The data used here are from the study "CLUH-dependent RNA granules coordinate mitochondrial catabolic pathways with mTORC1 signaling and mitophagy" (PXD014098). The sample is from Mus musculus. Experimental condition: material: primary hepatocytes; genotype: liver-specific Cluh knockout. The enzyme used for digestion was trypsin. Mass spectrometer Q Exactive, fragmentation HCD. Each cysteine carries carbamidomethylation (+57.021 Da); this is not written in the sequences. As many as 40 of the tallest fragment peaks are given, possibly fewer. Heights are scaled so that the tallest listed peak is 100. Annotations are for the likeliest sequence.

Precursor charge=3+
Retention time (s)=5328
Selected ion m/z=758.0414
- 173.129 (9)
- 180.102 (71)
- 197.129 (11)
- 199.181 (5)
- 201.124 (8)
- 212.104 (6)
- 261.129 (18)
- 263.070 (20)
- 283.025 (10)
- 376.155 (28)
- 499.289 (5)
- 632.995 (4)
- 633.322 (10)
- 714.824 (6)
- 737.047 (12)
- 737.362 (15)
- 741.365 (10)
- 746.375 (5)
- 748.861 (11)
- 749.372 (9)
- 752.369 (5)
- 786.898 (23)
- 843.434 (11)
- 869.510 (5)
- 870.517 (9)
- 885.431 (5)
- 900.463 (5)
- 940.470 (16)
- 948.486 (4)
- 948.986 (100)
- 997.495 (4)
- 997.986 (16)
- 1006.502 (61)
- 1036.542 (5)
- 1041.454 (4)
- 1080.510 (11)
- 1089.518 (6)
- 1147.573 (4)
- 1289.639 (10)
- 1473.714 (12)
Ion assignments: [(1036.54, "y9"), (1473.71, "y13"), (737.36, "y13(2+)"), (786.90, "y14(2+)"), (843.43, "y15(2+)"), (900.46, "y16(2+)"), (948.99, "y17(2+)"), (633.00, "y17(3+)"), (1006.50, "y18(2+)"), (261.13, "b2"), (376.16, "b3"), (940.47, "y17-NH3(2+)"), (997.50, "y18-H2O(2+)"), (997.99, "y18-NH3(2+)"), (197.13, "b2-CH4SO"), (752.37, "prec-NH3(3+)"), (212.10, "internal PN"), (263.07, "internal M[Oxidation]D")]
Shortlist:
1) IM[Oxidation]DPNIVGNEHYDVARGVQ[Deamidated]K | 0.75
2) another sequence or form | 0.25
Neutral mass: 2271.102 Da